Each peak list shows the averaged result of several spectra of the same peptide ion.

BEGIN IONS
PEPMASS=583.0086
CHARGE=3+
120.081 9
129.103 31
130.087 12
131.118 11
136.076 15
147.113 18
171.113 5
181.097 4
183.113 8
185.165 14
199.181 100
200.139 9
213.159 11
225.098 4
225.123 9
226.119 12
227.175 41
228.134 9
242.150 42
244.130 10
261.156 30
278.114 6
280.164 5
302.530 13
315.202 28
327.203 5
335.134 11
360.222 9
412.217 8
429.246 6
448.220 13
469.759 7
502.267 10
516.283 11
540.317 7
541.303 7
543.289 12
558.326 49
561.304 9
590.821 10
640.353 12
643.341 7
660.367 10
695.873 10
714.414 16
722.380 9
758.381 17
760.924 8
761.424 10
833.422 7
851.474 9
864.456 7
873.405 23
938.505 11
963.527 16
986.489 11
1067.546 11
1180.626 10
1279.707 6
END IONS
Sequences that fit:
  IILQVLESHGVPTVNK [high, 99%]
Molecular formula: C79H135N21O23
Theoretical neutral mass: 1746.0040 Da
Backbone bonds with an ion: 11 of 15
Marked peaks:
y1 147.113
y2 261.156
y3 360.222
y5 558.326
y7 714.414
y8 851.474
y9 938.505
y9^2 469.759
y10 1067.546
y11 1180.626
y11^2 590.821
y12 1279.707
y12^2 640.353
y14^2 760.924
b2 227.175
y1-H2O 129.103
y1-NH3 130.087
y2-NH3 244.130
y5-H2O 540.317
y5-NH3 541.303
y13-NH3^2 695.873
a2 199.181
int. VL-CO 185.165
int. QV-CO 200.139
int. VL 213.159
int. SH 225.098
int. QV 228.134
int. LQ 242.150
int. PTVN 412.217
y14^2+i 761.424

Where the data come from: The sample under study is from Escherichia coli. Precursors were fragmented using HCD.